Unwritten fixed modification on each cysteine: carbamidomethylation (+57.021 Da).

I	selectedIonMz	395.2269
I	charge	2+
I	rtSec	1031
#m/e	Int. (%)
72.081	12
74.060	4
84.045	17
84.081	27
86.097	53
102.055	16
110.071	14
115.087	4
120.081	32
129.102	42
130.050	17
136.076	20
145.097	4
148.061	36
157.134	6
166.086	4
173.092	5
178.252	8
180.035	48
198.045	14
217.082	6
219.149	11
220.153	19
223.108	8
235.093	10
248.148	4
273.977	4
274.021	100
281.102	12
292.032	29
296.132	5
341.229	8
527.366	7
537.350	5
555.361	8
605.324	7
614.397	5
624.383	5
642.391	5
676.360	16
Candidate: LARLTSE
ID confidence: very high, 99%
Theoretical neutral mass: 788.4392 Da
Precursor error: +0.0 ppm
Matched intensity: 37%
Backbone bonds with an ion: 5 of 6
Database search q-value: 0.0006
Precursor neutral mass: 788.439 Da
Peak labels: 86.097 (immonium L/I), 148.061 (y1), 130.050 (y1-H2O), 84.045 (immonium E-H2O), 676.360 (y6), 102.055 (immonium E), 219.149 (b4-NH3++), 235.093 (y2), 341.229 (b3), 555.361 (b5), 605.324 (y5), 527.366 (a5), 157.134 (a2), 217.082 (y2-H2O), 537.350 (b5-H2O), 614.397 (a6), 624.383 (b6-H2O), 642.391 (b6), 74.060 (immonium T)

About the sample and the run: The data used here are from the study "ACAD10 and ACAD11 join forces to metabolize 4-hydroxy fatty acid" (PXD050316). The sample was sourced from Homo sapiens. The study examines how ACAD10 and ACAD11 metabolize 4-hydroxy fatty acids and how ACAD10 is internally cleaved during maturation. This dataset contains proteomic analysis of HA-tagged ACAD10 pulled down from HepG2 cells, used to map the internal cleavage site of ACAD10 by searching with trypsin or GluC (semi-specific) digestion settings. Recorded for this sample: material: cell lysate affinity pull-down; extract: anti-HA pull-down. Protease for the digest: Glu-C. Spectra from Orbitrap Fusion Lumos, fragmentation method HCD.